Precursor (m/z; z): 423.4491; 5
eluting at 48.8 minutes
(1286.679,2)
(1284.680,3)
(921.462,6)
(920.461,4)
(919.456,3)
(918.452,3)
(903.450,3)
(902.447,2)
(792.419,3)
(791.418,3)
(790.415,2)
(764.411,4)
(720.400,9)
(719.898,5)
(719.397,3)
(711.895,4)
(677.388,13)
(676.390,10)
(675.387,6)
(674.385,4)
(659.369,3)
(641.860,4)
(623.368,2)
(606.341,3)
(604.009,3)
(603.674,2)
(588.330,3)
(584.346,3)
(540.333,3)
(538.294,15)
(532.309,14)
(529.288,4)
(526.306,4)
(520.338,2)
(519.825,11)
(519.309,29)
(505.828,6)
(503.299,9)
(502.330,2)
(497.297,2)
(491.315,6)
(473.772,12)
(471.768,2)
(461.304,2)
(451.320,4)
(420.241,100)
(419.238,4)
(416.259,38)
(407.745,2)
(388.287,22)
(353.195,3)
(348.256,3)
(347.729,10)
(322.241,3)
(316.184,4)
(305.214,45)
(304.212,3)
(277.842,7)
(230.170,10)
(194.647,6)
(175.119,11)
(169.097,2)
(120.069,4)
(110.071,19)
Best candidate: (tmtpro)-DVSK(tmtpro)EDHSK(tmtpro)R [almost certain]
Elemental formula: C72[13C]21H156N20[15N]6O28
Calculated monoisotopic mass: 2112.2109 Da
Precursor mass error: -0.8 ppm
Share of listed intensity explained: 67%
Bonds covered: 9 of 9
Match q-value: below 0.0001
Protein: Caspase-3 (CASP3, P42574)
Location: 102-111
Observed mass: 2112.209 Da
Order taken from the database: none
Explained peaks:
m/z 110.07: Imm-H
m/z 175.12: y1
m/z 277.84: y4³⁺
m/z 304.21: y2²⁺
m/z 305.21: intact tag
m/z 316.18: y5³⁺
m/z 347.73: y3²⁺
m/z 407.75: y4-NH3²⁺
m/z 416.26: y4²⁺
m/z 420.24: b1
m/z 473.77: y5²⁺
m/z 491.32: a2
m/z 502.33: internal-SK(tmtpro)-H2O
m/z 503.30: y7³⁺
m/z 519.31: b2
m/z 519.83: b4²⁺
m/z 520.34: internal-SK(tmtpro)
m/z 529.29: y6-H2O²⁺
m/z 532.31: y8³⁺
m/z 538.29: y6²⁺
m/z 584.35: b5²⁺
m/z 588.33: b3-H2O
m/z 606.34: b3
m/z 641.86: b6²⁺
m/z 764.41: internal-SK(tmtpro)ED

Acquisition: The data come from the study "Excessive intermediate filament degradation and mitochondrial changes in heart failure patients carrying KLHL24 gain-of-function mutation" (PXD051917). This one is from Homo sapiens. Digest: trypsin. Peptides were fragmented with HCD and the spectra were recorded on Orbitrap Exploris 480.